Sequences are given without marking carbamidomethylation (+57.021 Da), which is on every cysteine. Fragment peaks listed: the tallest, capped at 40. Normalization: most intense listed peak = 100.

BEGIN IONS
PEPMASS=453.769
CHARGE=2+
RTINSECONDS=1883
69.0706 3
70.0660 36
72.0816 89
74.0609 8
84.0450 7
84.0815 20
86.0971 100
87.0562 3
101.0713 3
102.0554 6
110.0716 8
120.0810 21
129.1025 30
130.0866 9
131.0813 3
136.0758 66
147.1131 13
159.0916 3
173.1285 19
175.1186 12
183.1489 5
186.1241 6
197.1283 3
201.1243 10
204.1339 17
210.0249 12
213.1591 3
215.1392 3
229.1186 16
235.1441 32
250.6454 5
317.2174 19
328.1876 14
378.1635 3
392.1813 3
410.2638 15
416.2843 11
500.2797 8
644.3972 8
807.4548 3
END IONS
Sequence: VYDIVLGK (secure)
PTMs: none | Molecular formula: C43H71N9O12 | Calculated monoisotopic mass: 905.5222 Da | Cleavages seen: 7 of 7 | Neutral mass: 905.523 Da | Order not fixed by the main ion series: none
Fragment ions:
imm(V)	72.0816
imm(K-NH3)	84.0815
imm(L/I)	86.0971
y(1)-H2O	129.1025
y(1)-NH3	130.0866
imm(Y)	136.0758
y(1)	147.1131
y(2)-H2O	186.1241
int DI-CO	201.1243
y(2)	204.1339
int IV	213.1591
int DI	229.1186
a(2)	235.1441
y(3)	317.2174
int DIV	328.1876
b(3)	378.1635
int YDI	392.1813
y(4)	416.2843
y(6)	644.3972
y(7)	807.4548

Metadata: Enzyme: trypsin. Measured on Q Exactive HF (HCD).